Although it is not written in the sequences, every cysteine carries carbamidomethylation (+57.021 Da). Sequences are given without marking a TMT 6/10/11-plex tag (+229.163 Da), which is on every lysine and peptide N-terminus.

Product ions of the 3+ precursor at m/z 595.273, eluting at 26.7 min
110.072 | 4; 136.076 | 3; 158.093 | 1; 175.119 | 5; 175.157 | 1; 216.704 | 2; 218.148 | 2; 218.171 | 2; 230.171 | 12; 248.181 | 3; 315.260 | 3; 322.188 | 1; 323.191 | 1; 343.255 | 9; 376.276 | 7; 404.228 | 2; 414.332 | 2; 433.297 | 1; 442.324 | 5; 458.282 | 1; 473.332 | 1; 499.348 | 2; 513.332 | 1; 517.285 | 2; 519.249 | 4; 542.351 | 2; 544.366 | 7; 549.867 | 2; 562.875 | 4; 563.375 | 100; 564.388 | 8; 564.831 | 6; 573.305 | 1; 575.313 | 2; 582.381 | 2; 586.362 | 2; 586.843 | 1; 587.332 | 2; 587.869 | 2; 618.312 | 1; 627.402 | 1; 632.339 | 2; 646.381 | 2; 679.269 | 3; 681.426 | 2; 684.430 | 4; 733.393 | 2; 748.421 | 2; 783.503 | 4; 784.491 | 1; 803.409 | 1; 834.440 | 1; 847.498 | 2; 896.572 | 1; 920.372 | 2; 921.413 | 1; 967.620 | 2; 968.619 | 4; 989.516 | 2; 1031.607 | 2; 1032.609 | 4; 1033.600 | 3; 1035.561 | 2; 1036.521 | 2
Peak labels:
175.119,y1
404.228,y4
632.339,y6
733.393,y7
519.249,b2
679.269,b3
920.372,b6
158.093,y1-NH3
230.171,intact tag
Interpretation: CECPSGMTLDATGR
Confidence in the match: 0.90
Runners-up: none
Modified residues: only the fixed ones
Calculated monoisotopic mass: 1782.7902 Da
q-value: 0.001
Protein's organism: Rattus norvegicus
Neutral mass: 1782.797 Da

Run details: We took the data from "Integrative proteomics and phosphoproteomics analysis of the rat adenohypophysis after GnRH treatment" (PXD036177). The sample comes from Rattus norvegicus. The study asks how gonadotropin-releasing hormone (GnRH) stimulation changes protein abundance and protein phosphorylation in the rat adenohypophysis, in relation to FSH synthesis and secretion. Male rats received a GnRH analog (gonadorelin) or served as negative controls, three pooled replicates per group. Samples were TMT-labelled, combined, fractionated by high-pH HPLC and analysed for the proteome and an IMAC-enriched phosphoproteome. Conditions of this sample: material: adenohypophysis; multiplexed conditions: negative control and GnRH (gonadorelin) treated. The peptides result from digestion with trypsin. Fragmentation by HCD; spectra measured on Q Exactive HF.